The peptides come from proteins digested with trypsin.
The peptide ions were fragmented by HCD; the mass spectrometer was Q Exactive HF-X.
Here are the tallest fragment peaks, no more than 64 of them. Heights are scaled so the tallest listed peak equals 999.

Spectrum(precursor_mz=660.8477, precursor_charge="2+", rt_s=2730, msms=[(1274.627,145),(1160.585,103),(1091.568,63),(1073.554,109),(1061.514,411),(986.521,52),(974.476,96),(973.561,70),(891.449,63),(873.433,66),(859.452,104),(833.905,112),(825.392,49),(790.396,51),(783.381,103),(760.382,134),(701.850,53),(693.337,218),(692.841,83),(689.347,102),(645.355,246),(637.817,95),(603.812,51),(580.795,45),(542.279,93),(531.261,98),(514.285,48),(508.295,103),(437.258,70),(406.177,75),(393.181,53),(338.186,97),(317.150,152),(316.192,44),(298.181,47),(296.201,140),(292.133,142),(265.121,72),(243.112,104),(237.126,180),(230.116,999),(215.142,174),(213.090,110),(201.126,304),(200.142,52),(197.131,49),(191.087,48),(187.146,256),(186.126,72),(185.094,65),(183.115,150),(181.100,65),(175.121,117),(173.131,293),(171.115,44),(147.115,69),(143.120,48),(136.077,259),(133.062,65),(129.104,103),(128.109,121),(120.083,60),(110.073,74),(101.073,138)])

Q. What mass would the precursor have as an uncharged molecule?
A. From (m/z − 1.00728) × 2 we get 1319.681 Da.

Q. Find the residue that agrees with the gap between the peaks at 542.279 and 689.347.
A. The residue matching the gap of 147.068 is phenylalanine (F), residue mass 147.068.

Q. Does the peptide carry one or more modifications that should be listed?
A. The answer is no.

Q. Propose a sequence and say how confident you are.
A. VAAYHFTTLSPN (very likely, 90%)

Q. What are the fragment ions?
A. 133.062 [y1] | 230.116 [y2] | 317.150 [y3] | 171.115 [b2] | 542.279 [b5] | 689.347 [b6] | 790.396 [b7] | 891.449 [b8] | 1091.568 [b10] | 213.090 [y2-NH3] | 1061.514 [y9-H2O] | 531.261 [y9-H2O(2+)] | 873.433 [b8-H2O] | 986.521 [b9-H2O] | 1073.554 [b10-H2O] | 143.120 [a2] | 514.285 [a5] | 298.181 [internal-LSP] | 316.192 [internal-TTL] | 110.073 [imm(H)] | 120.083 [imm(F)] | 136.077 [imm(Y)]